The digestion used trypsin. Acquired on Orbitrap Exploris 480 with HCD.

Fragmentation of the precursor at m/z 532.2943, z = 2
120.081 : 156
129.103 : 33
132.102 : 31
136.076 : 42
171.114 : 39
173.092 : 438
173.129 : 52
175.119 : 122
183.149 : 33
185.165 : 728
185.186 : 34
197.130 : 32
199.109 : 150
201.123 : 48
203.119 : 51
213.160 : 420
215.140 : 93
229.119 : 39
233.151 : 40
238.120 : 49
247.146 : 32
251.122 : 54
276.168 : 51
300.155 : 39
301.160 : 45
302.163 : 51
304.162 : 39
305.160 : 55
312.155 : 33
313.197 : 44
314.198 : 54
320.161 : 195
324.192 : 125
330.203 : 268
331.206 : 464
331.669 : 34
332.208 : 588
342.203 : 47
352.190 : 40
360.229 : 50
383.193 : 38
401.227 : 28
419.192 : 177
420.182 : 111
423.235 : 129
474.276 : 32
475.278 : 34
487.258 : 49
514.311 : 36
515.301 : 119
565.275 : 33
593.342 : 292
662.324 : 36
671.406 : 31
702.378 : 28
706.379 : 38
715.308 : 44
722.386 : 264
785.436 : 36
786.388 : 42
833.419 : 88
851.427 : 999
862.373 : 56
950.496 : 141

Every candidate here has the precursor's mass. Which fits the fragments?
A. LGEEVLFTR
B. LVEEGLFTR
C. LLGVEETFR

B
A count of matched b and y ions gives 6 for A, 9 for B and 3 for C.

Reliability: very high, 99%
Peak identities: [(120.081, "imm. F"), (171.114, "GL internal"), (175.119, "y1"), (185.165, "a2"), (201.123, "VE-CO internal"), (213.160, "b2"), (229.119, "VE internal"), (276.168, "y2"), (300.155, "EGL internal"), (324.192, "b3-H2O"), (342.203, "b3"), (423.235, "y3"), (593.342, "y5"), (722.386, "y6"), (833.419, "y7-H2O"), (851.427, "y7"), (950.496, "y8")]